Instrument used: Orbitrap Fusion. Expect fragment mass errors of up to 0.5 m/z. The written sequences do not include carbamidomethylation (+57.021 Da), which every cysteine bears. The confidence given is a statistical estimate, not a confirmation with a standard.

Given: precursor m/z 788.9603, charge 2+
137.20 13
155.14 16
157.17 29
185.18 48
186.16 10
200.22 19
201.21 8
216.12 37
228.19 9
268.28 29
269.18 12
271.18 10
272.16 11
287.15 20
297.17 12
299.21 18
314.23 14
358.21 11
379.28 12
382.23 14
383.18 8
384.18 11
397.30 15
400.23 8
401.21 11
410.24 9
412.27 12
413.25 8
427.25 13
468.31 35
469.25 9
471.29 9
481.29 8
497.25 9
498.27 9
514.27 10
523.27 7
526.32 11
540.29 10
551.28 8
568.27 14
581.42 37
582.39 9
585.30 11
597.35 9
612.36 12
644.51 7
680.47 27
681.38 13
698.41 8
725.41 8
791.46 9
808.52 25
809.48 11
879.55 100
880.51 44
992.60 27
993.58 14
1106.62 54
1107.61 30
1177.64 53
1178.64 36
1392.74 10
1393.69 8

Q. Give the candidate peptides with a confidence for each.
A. LASQANIAQVLAELK(+8)
Posterior probability: 99%

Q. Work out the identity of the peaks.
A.
ion	m/z
y1	155.14
y2	268.28
y3	397.30
y4	468.31
y5	581.42
y6	680.47
y7	808.52
y8	879.55
y9	992.60
y10	1106.62
y11	1177.64
y13	1392.74
b2	185.18
b3	272.16
b4	400.23
b5	471.29
b6	585.30
b7	698.41
y1-H2O	137.20
y3-H2O	379.28
y7-NH3	791.46
y12-H2O(2+)	644.51
b4-H2O	382.23
b6-NH3	568.27
a2	157.17
y4 13C	469.25
y5 13C	582.39
y7 13C	809.48
y8 13C	880.51
y9 13C	993.58
y10 13C	1107.61
y11 13C	1178.64
y13 13C	1393.69

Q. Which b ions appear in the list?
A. b2, b3, b4, b5, b6 and b7.

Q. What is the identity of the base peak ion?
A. m/z 879.55 is labelled y8, which refers to the last 8 residues (AQVLAELK), charge 1+.

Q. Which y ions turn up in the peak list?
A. y1, y2, y3, y4, y5, y6, y7, y8, y9, y10, y11 and y13.

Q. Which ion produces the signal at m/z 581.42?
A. The ion at m/z 581.42 is y5, corresponding to the last 5 residues (LAELK), charge 1+.